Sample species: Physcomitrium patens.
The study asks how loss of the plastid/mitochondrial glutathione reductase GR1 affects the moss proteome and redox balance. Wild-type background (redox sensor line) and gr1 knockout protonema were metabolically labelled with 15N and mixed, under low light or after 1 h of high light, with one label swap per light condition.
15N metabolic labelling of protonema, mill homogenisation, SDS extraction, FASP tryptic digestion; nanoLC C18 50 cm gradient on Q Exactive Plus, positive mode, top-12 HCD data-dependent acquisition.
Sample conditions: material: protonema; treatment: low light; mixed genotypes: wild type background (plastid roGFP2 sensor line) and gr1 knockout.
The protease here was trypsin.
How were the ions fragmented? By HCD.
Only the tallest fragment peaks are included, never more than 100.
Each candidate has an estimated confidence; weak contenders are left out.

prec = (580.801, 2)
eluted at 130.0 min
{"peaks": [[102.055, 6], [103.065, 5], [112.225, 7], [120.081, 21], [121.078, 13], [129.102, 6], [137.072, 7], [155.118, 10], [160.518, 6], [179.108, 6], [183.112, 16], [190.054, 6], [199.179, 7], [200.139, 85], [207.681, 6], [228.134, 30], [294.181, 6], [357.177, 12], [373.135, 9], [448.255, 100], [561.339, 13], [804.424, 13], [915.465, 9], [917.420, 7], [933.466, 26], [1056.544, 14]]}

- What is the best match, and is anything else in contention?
  NLENEIPGFK
How sure: 99%

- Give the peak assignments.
  102.055: immonium E, 120.081: immonium F, 129.102: y1-H2O, 200.139: a2, 228.134: b2, 294.181: y2, 357.177: b3, 373.135: int(ENE), 448.255: y4, 561.339: y5, 804.424: y7, 915.465: y8-H2O, 933.466: y8